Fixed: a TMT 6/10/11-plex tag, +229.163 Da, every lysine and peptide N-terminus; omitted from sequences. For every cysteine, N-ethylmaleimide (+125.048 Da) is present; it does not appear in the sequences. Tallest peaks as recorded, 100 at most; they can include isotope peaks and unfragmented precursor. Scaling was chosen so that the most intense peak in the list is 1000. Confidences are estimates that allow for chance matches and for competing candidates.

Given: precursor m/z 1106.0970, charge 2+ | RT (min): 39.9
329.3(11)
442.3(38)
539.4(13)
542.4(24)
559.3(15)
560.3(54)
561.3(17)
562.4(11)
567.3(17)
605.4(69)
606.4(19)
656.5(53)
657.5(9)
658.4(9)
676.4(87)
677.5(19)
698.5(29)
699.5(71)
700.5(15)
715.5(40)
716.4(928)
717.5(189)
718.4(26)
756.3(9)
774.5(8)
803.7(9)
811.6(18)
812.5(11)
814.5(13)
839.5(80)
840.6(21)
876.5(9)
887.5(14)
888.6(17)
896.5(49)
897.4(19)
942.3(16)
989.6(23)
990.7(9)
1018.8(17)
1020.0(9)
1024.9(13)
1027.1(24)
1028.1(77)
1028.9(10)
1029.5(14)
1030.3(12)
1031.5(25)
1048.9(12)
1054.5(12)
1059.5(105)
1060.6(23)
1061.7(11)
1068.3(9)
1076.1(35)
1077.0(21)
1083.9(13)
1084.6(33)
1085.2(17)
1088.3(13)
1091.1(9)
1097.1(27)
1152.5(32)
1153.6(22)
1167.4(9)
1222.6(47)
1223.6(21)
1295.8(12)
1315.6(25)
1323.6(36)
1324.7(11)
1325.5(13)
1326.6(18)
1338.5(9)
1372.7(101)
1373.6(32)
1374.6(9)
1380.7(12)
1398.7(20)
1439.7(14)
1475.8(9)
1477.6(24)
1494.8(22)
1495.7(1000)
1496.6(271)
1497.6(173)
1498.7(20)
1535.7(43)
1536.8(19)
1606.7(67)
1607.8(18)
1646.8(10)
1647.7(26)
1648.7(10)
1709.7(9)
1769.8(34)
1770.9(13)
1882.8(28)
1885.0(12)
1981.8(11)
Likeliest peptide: VLYAYGYYTGDPSKR
Certainty: 99%
Modifications: only the fixed ones | Elemental formula: C98[13C]8H157N21[15N]2O28 | Theoretical neutral mass: 2210.1777 Da | Bonds covered: 10 of 14 | Protein match: Glutathione S-transferase 3, mitochondrial (Mgst3, Q9CPU4) | Position in protein: 98-112 | Observed mass: 2210.179 Da | Order not shown by the fragments: G10-D11, P12-R15
Fragment assignments: 1495.7: b11, 716.4: y4, 1496.6: b11 isotope, 717.5: y4 isotope, 1059.5: b7, 1372.7: y10, 676.4: b4, 839.5: b5, 699.5: y4-NH3, 605.4: b3, 1606.7: y12, 896.5: b6, 1222.6: b8, 1535.7: y11, 442.3: b2, 1323.6: b9, 1769.8: y13, 1152.5: y8, 1373.6: y10 isotope, 698.5: y4-H2O, 1882.8: y14, 1097.1: precursor-H2O++, 1315.6: y9, 1031.5: a7, 1477.6: b11-H2O, 989.6: y7, 1060.6: b7 isotope, 1153.6: y8 isotope, 1223.6: b8 isotope, 840.6: b5 isotope, 677.5: b4 isotope, 897.4: b6 isotope, 1536.8: y11 isotope, 606.4: b3 isotope, 1607.8: y12 isotope, 700.5: y4-NH3 isotope, 1770.9: y13 isotope, 1324.7: b9 isotope, 990.7: y7 isotope

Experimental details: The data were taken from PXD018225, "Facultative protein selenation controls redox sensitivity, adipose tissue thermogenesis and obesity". Sample species: Mus musculus. The protease here was trypsin. Spectra were acquired by CID fragmentation; the instrument was LTQ Orbitrap Velos. Expect fragment mass errors of up to 0.5 m/z.